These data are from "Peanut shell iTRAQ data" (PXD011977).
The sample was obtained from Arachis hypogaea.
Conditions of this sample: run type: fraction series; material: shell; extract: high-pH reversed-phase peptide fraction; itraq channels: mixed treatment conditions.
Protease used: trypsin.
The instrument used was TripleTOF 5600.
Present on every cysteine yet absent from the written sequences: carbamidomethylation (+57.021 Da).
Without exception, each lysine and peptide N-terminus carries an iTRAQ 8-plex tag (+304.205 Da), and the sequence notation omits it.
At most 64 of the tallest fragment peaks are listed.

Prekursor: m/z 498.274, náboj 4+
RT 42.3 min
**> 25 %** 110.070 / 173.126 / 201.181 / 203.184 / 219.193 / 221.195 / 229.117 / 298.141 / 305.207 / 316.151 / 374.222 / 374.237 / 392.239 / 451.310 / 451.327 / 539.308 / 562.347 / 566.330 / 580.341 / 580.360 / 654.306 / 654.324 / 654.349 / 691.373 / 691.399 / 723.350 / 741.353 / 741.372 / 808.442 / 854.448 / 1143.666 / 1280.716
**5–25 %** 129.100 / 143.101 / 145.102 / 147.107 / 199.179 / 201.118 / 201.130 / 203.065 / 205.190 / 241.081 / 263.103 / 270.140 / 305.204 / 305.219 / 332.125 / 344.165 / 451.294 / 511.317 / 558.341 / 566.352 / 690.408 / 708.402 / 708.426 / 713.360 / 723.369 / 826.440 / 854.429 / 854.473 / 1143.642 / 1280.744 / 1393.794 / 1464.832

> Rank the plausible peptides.
SFDSLLDSLQEK
Confidence: secure
Also possible: none

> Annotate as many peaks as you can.
DSL-H2O internal 298.14; DSL internal 316.15; b1 392.24; y1 451.31; a2 511.32; b2 539.31; y2-H2O 562.35; y2 580.36; b3 654.35; y3-H2O 690.41; y3-NH3 691.40; y3 708.43; b4-H2O 723.37; b4 741.37; b5 854.45

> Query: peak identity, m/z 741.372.
That's b4 at m/z 741.372, in other words the first 4 residues (SFDS), charge 1+.